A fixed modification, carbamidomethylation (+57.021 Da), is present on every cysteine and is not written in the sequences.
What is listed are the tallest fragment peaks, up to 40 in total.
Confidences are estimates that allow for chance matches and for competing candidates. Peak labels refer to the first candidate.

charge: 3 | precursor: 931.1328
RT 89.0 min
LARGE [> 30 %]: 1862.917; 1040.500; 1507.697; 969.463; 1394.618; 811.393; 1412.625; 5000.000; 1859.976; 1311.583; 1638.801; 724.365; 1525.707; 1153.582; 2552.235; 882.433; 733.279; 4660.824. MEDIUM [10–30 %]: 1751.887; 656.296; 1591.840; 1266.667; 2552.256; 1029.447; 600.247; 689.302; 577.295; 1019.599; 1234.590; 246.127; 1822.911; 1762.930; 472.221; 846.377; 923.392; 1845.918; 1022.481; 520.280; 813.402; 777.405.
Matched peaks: 577.295 is y5; 724.365 is y6; 811.393 is y7; 882.433 is y8; 969.463 is y9; 1040.500 is y10; 1153.582 is y11; 1266.667 is y12; 1762.930 is y17; 472.221 is b4; 1029.447 is b10; 1311.583 is b13; 1412.625 is b14; 1525.707 is b15; 1638.801 is b16; 1751.887 is b17; 1822.911 is b18; 1022.481 is y10-H2O; 1394.618 is b14-H2O; 1507.697 is b15-H2O; 246.127 is a2
Sequences that fit:
* WSPTGPGTMNPNATLLLASASFDSTVR: highly likely, 90%
Modified residues: none | Calculated monoisotopic mass: 2790.3647 Da | Precursor mass error: +4.3 ppm | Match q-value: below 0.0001

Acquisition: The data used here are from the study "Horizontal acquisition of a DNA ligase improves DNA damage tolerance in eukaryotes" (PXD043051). Sample origin: Adineta vaga. Protein digestion was performed with trypsin. Acquired on timsTOF Pro.